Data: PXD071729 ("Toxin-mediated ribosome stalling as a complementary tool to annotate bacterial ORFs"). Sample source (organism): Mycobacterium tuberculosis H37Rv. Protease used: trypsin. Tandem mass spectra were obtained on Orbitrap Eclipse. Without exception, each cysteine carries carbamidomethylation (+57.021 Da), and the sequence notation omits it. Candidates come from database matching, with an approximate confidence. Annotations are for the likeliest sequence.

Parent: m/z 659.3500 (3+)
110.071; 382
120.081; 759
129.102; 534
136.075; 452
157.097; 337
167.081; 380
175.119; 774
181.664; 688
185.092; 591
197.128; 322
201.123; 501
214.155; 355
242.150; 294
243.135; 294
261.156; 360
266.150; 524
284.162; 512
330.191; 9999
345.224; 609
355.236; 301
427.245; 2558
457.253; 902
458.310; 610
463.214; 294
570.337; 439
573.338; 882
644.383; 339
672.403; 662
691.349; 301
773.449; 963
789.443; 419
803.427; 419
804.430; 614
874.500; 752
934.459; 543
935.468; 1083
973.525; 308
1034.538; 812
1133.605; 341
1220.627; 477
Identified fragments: y1 at 175.12, a2 at 214.16, b2 at 242.15, b3 at 355.24, y4 at 458.31, y5 at 573.34, y6 at 672.40, y7 at 773.45, y8 at 874.50
Candidates:
1) QLLEQLTEM[Oxidation]TTVDAVIR (confidence 0.99)
Bond coverage: 8 of 16
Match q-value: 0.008